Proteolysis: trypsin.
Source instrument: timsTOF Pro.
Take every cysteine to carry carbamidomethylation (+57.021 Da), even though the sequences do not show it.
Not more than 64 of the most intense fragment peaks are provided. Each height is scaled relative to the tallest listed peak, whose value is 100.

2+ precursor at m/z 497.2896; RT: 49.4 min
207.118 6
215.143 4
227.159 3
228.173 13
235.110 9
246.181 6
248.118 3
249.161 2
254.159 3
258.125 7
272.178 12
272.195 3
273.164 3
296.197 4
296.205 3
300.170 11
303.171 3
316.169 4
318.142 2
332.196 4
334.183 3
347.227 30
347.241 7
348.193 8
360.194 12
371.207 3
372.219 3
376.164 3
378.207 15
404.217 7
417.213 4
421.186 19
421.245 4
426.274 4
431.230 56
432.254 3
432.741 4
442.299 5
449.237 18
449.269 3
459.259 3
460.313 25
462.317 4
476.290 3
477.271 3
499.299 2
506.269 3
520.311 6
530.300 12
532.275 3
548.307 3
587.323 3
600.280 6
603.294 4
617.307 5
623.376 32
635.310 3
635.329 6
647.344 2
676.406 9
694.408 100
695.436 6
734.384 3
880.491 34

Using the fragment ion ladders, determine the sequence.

The neutral mass calculated from the precursor m/z 497.2896 and charge 2+ is 992.565 Da.

Reading from the C-terminal end, the y series starts at water plus a proton (19.018):
y2 246.181: +227.163 = a gap consistent with K + V
y3 347.227: +101.046 = T
y4 460.313: +113.086 = L/I
y5 623.376: +163.063 = Y
y6 694.408: +71.032 = A
y7 880.491: +186.083 = W
Between the last y ion and the whole peptide (MH+): 113.08 = L/I

b-ion series, N-terminus onward, starting at 1.007 (a proton):
b2 300.170: +299.163 = a gap consistent with L/I + W
b3 371.207: +71.037 = A

From these steps alone: LWAYLT[227.163]. I and L are not distinguished.

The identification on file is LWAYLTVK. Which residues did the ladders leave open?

227.163 Da is VK, whose residues add up to 227.163.
The peptide's calculated mass is 992.570 Da.

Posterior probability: 99%
Fragment annotation:
246.18: y2+
258.13: internal-WA
272.18: a2+
300.17: b2+
347.23: y3+
348.19: internal-AYL
371.21: b3+
421.19: internal-WAY
442.30: y4-H2O+
449.24: internal-AYLT
460.31: y4+
477.27: internal-YLTV
623.38: y5+
676.41: y6-H2O+
694.41: y6+
880.49: y7+